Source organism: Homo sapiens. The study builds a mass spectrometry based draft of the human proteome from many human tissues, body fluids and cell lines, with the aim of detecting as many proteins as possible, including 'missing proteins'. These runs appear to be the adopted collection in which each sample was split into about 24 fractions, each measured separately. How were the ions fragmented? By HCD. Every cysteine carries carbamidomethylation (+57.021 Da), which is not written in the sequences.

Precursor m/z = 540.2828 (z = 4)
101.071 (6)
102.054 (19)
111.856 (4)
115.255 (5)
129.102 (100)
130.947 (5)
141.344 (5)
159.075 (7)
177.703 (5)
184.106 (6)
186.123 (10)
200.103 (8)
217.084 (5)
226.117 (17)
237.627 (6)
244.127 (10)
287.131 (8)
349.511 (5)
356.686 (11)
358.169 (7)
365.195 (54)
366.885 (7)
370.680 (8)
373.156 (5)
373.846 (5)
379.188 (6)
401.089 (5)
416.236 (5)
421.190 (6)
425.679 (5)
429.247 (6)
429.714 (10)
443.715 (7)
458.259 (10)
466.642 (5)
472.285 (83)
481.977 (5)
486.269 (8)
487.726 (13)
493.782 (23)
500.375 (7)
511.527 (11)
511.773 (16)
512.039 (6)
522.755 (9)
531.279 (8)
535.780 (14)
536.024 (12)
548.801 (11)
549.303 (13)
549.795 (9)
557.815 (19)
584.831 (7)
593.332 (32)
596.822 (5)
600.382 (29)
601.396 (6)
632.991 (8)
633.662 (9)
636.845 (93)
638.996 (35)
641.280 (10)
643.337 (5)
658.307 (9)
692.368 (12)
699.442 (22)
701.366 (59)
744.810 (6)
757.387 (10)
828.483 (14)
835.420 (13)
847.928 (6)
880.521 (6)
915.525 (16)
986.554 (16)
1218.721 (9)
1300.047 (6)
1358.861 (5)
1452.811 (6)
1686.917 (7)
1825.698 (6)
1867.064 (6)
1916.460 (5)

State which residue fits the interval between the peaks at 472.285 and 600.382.
The separation is 128.097, consistent with lysine (K) at residue mass 128.095.

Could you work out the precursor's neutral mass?
2157.102 Da; that is (m/z − 1.00728) times 4.

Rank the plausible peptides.
DKGKDNVESAQASEVKPLRS, probability 0.98

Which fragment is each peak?
101.071: Imm-Q, 102.054: Imm-E, 159.075: int(SA), 186.123: int(KG), 200.103: int(AQ), 226.117: b2-H2O, 244.127: b2, 287.131: int(SAQ), 358.169: int(KDN), 370.680: b7-NH3 2+, 379.188: b7 2+, 429.247: b4, 443.715: b8 2+, 458.259: y8 2+, 472.285: y4, 493.782: y9 2+, 522.755: b10 2+, 535.780: precursor-H2O 4+, 536.024: precursor-NH3 4+, 548.801: y10-H2O 2+, 549.303: y10-NH3 2+, 557.815: y10 2+, 584.831: y11-NH3 2+, 593.332: y11 2+, 600.382: y5, 632.991: b18 3+, 636.845: y12 2+, 638.996: y18 3+, 641.280: b6-NH3, 658.307: b6, 692.368: y13-H2O 2+, 699.442: y6, 701.366: y13 2+, 757.387: b7, 828.483: y7, 835.420: b16-NH3 2+, 915.525: y8, 986.554: y9